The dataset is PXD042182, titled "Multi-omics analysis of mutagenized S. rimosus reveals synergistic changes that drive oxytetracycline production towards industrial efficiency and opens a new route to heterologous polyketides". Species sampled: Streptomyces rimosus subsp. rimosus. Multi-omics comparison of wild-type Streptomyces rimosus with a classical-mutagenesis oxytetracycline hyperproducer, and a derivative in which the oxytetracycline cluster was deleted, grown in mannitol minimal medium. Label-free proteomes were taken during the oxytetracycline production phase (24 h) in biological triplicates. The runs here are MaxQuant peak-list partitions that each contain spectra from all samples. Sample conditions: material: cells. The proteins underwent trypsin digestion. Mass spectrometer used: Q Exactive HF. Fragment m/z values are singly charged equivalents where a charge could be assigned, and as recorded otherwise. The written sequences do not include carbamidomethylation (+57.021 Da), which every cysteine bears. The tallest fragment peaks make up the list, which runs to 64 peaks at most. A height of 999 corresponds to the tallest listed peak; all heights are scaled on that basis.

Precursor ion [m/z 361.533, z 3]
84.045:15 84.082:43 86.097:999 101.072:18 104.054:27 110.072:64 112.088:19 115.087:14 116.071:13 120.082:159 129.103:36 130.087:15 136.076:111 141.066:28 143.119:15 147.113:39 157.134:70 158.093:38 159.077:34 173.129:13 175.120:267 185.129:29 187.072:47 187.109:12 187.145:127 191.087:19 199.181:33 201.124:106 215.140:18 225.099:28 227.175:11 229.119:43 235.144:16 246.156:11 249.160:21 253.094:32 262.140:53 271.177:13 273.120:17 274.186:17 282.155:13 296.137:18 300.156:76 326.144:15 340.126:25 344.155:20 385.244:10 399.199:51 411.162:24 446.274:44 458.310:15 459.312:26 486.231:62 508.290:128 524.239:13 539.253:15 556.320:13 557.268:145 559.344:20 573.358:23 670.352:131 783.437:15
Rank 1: IADLLASHDK
Probability correct: 99%
Mods: none
Theoretical neutral mass: 1081.5768 Da
Cleavages seen: 8 of 9
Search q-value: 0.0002
Neutral mass: 1081.577 Da
Order not shown by the fragments: I1-A2
Fragment ions:
mz,ion
84.082,immonium K-NH3
86.097,immonium L/I
110.072,immonium H
129.103,y1-H2O
130.087,y1-NH3
141.066,int. AS-H2O
147.113,y1
157.134,a2
159.077,int. AS
185.129,b2
187.072,int. AD
199.181,int. LL-CO
201.124,int. DL-CO
225.099,int. SH
227.175,int. LL
229.119,int. DL
253.094,int. HD
262.140,y2
296.137,int. ASH
300.156,b3
340.126,int. SHD
385.244,int. LLAS
399.199,y3
411.162,int. ASHD
486.231,y4
539.253,y5-H2O
557.268,y5
670.352,y6
783.437,y7